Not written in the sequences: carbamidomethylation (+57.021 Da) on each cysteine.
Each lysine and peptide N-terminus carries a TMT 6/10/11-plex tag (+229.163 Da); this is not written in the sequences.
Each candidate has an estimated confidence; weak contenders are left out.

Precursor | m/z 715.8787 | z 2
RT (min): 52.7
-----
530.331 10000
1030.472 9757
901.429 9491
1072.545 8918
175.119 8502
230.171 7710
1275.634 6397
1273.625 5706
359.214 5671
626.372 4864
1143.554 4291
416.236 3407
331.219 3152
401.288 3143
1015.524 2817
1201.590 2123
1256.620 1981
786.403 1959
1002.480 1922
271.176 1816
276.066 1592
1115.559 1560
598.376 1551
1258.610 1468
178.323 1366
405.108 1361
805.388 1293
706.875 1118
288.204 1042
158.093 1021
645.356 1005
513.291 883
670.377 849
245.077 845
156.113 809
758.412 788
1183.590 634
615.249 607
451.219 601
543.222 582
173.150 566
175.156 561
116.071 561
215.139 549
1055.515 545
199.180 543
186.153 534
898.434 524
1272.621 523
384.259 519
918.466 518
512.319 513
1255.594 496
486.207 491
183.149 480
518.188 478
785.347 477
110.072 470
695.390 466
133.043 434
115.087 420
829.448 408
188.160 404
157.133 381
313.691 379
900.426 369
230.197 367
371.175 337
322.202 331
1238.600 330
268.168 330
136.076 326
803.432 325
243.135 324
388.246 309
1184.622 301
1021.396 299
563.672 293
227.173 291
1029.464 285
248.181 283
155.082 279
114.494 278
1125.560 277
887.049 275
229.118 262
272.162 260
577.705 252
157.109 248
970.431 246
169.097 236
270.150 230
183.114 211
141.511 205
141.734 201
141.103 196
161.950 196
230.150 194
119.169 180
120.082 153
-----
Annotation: 530.331 y4, 1030.472 b7, 901.429 b6, 1072.545 y9, 175.119 y1, 230.171 intact tag, 359.214 b1, 626.372 b4, 1143.554 b8, 416.236 b2, 331.219 a1, 401.288 y3, 1015.524 y8, 786.403 b5, 1002.480 a7, 271.176 y2-NH3, 276.066 internal-CD, 1115.559 a8, 598.376 a4, 405.108 internal-CDE, 805.388 y6, 706.875 parent-H2O^2, 288.204 y2, 158.093 y1-NH3, 645.356 y5, 513.291 b3, 245.077 internal-DE, 758.412 a5, 615.249 internal-PLCDE, 215.139 internal-EL-CO, 1055.515 y9-NH3, 199.180 internal-LI-CO, 384.259 y3-NH3, 918.466 y7, 512.319 y4-H2O, 133.043 C(cam) immonium, 371.175 internal-PLC, 268.168 internal-GPL, 243.135 internal-EL, 227.173 internal-LI, 155.082 internal-GP, 1125.560 b8-H2O, 157.109 y1-H2O
Call: EGPLCDELIR
Confidence in the match: 0.99
Runners-up: nothing close
Modified residues: only the fixed ones; Theoretical neutral mass: 1429.7438 Da; Precursor mass error: -0.7 ppm; Matched intensity: 74%; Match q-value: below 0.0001; Species: Homo sapiens; Observed mass: 1429.743 Da

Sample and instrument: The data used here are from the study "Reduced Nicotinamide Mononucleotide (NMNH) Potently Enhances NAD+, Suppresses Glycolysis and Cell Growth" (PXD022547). Derived from Homo sapiens. Conditions of this sample: material: cultured cells. The proteins were cleaved with trypsin. Instrument = Orbitrap Fusion Lumos; fragmentation = HCD.